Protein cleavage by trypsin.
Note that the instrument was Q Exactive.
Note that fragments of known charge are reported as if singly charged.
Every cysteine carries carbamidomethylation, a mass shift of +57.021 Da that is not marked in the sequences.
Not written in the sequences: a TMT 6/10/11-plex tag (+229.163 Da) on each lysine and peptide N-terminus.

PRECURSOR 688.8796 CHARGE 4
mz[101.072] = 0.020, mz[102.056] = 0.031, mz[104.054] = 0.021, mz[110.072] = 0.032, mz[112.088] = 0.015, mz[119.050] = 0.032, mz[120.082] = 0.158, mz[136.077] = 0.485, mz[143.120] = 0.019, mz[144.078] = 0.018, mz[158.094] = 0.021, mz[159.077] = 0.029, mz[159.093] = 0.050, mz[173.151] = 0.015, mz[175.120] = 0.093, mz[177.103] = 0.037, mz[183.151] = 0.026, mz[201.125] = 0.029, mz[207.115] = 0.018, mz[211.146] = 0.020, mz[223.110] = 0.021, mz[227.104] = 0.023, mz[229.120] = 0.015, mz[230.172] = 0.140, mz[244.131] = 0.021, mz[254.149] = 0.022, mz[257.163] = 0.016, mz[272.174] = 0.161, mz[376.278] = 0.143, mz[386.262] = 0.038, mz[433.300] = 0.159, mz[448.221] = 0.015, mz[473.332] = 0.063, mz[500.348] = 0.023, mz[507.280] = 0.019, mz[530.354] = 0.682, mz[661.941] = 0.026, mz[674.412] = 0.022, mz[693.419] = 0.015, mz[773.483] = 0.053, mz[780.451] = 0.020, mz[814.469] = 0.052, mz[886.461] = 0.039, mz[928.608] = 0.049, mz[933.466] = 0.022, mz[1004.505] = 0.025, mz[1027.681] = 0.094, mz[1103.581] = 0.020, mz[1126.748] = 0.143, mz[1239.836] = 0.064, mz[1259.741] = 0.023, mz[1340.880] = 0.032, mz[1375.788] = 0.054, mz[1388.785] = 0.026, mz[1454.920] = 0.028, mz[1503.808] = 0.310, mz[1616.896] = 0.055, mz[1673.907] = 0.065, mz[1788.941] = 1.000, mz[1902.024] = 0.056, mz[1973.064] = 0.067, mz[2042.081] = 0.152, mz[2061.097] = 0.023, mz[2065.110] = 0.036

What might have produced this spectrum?
1. YNQLLRIEEDLGDIASYPGK | 0.99

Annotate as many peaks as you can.
101.072 is imm. Q; 102.056 is imm. E; 112.088 is imm. R-NH3; 136.077 is imm. Y; 159.077 is int(AS); 201.125 is int(DL-CO); 229.120 is int(DL); 230.172 is tag ion; 376.278 is y1; 433.300 is y2; 507.280 is b2; 530.354 is y3; 693.419 is y4; 780.451 is y5; 886.461 is b13-NH3^2; 1103.581 is b17-NH3^2; 1259.741 is b8; 1388.785 is b9; 1503.808 is b10; 1616.896 is b11; 1673.907 is b12; 1788.941 is b13; 1902.024 is b14; 1973.064 is b15; 2042.081 is b16-H2O

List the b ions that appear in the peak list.
b2, b8, b9, b10, b11, b12, b13, b14 and b15.

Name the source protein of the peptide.
Enolase (eno, Q0KCE2), residues 403 to 422.

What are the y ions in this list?
y1, y2, y3, y4 and y5.

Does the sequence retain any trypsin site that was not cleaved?
It contains 1, located after R6.